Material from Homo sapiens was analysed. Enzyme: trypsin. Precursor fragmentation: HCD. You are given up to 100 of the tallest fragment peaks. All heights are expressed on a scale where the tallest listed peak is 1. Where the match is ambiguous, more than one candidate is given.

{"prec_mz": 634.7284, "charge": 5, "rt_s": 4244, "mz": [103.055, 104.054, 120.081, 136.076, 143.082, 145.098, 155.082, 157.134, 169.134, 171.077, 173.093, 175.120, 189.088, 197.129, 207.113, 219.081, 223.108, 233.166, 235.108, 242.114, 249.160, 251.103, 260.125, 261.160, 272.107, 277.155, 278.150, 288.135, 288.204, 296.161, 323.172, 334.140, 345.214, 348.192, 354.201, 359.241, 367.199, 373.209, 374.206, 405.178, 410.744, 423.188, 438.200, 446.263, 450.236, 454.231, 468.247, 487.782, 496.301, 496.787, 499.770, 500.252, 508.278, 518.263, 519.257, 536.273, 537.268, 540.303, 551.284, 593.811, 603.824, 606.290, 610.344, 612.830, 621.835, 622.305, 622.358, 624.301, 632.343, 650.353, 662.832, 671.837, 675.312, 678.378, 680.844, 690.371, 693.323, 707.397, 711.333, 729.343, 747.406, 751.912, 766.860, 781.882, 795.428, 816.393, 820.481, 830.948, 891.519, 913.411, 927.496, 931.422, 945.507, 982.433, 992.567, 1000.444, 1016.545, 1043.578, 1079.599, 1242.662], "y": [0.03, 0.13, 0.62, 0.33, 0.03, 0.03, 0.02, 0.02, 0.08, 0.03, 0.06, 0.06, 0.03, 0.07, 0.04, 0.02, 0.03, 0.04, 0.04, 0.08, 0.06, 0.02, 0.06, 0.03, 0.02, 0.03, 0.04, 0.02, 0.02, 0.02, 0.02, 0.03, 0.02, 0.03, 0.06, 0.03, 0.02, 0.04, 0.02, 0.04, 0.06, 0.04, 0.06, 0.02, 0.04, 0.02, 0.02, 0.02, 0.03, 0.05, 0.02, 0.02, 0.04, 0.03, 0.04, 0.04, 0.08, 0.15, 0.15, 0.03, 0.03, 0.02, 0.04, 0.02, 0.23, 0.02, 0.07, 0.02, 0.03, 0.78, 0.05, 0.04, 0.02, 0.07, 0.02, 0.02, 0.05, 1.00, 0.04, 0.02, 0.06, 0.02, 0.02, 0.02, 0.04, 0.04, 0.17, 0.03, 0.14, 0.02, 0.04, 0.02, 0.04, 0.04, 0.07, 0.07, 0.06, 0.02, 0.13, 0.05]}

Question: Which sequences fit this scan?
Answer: VPPQDLPPTATSSSMASFLYSTALPNHAIR [almost certain]

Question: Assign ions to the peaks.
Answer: 104.054 [immonium M]; 120.081 [immonium F]; 136.076 [immonium Y]; 145.098 [internal TA-CO]; 155.082 [internal TA-H2O]; 169.134 [a(2)]; 171.077 [internal TS-H2O]; 173.093 [internal TA]; 175.120 [y(1)]; 189.088 [internal TS]; 197.129 [b(2)]; 207.113 [internal SF-CO]; 219.081 [internal SM]; 223.108 [internal YS-CO]; 233.166 [internal FL-CO]; 235.108 [internal SF]; 242.114 [internal ATS-H2O]; 249.160 [internal LY-CO]; 251.103 [internal YS]; 260.125 [internal ATS]; 261.160 [internal FL]; 277.155 [internal LY]; 278.150 [internal PPT-H2O]; 288.204 [y(2)]; 296.161 [internal PPT]; 323.172 [internal PPQ]; 348.192 [internal SFL]; 354.201 [y(6)++]; 359.241 [y(3)]; 367.199 [internal PPTA]; 373.209 [internal STAL]; 410.744 [y(7)++]; 423.188 [internal YSTA]; 438.200 [internal PPQD]; 446.263 [y(8)++]; 454.231 [internal PQDL]; 468.247 [internal PPTAT]; 487.782 [y(9)-H2O++]; 496.301 [y(4)]; 496.787 [y(9)++]; 519.257 [b(5)-H2O]; 537.268 [b(5)]; 540.303 [y(10)++]; 551.284 [internal PPQDL]; 610.344 [y(5)]; 612.830 [y(11)-H2O++]; 621.835 [y(11)++]; 622.358 [a(6)]; 632.343 [b(6)-H2O]; 650.353 [b(6)]; 678.378 [y(12)++]; 690.371 [y(6)-NH3]; 707.397 [y(6)]; 747.406 [b(7)]; 751.912 [y(13)++]; 795.428 [y(14)++]; 820.481 [y(7)]; 830.948 [y(15)++]; 891.519 [y(8)]; 927.496 [b(9)-H2O]; 945.507 [b(9)]; 992.567 [y(9)]; 1016.545 [b(10)]; 1079.599 [y(10)]; 1242.662 [y(11)]

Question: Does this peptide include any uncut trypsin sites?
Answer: Zero missed sites.

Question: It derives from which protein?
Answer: General transcription factor II-I repeat domain-containing protein 1 (GTF2IRD1, Q9UHL9), residues 239 to 268.

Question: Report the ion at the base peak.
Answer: Identity of m/z 707.397: y(6) - the last 6 residues (PNHAIR), charge 1+.